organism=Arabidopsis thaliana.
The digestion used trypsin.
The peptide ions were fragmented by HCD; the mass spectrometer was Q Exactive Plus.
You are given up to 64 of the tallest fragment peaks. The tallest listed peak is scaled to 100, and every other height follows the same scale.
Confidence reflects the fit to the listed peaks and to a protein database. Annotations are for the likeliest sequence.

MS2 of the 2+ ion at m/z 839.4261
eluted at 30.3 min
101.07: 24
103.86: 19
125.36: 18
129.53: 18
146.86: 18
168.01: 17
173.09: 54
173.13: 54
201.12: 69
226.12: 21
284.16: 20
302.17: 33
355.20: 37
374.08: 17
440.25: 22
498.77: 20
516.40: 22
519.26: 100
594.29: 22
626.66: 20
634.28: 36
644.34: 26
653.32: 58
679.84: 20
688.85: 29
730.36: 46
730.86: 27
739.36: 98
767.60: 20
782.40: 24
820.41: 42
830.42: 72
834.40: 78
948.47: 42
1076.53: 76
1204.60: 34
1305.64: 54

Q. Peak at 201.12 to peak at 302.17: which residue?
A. Gap 101.05: threonine (T), residue mass 101.05.

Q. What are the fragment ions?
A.
  519.26 y5
  634.28 y6
  834.40 y8
  1076.53 y9
  1204.60 y10
  1305.64 y11
  653.32 y11^2+
  688.85 y12^2+
  739.36 y13^2+
  201.12 b2
  302.17 b3
  594.29 y10-NH3^2+
  679.84 y12-H2O^2+
  730.36 y13-H2O^2+
  730.86 y13-NH3^2+
  284.16 b3-H2O
  355.20 b4-H2O
  173.13 a2
  830.42 precursor-H2O^2+
  173.09 int TA
  101.07 imm. Q

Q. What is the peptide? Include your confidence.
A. SITATQK[+114.0429]TVDGPSMK
Match confidence: confident

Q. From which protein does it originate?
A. Glyceraldehyde-3-phosphate dehydrogenase GAPC2, cytosolic (GAPC2, Q9FX54), residues 184 to 198 (not unique: other genes encoding it, 6).

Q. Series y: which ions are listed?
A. y5, y6, y8, y9, y10, y11, y12 and y13.